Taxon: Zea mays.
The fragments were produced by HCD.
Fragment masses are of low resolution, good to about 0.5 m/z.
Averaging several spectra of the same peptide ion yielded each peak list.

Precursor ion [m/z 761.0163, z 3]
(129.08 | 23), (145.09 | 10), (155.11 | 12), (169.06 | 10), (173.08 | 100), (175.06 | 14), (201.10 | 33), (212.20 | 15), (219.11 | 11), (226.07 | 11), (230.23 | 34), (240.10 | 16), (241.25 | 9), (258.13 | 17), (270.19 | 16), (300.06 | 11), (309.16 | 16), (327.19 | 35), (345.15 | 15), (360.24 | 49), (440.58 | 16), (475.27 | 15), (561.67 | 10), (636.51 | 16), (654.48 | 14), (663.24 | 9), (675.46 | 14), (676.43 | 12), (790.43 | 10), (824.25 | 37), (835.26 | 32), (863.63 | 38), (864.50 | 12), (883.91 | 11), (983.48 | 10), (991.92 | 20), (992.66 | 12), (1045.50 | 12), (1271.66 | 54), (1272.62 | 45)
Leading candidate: SIGSLGPATKPEAS(ph)DDTVDGQR
Confidence: very likely
Modified residues: phosphorylation on S14
Calculated monoisotopic mass: 2280.0271 Da
Intensity explained: 56%
Cleavages seen: 9 of 21
Order taken from the database: S1-I2, L5-G6, A8-D15, D16-V18, G20-Q21
Labelled peaks:
173.08 → a2
360.24 → y3
863.63 → y17-H3PO4^2+
327.19 → b4-H2O
230.23 → a3
201.10 → b2
835.26 → y15^2+
991.92 → y20-H3PO4^2+
258.13 → b3
240.10 → b3-H2O
636.51 → y12-H3PO4^2+ or y11^2+
475.27 → y4
345.15 → b4
675.46 → y6 or y19^3+
175.06 → y1
1045.50 → y10-H3PO4
883.91 → y16^2+
790.43 → y7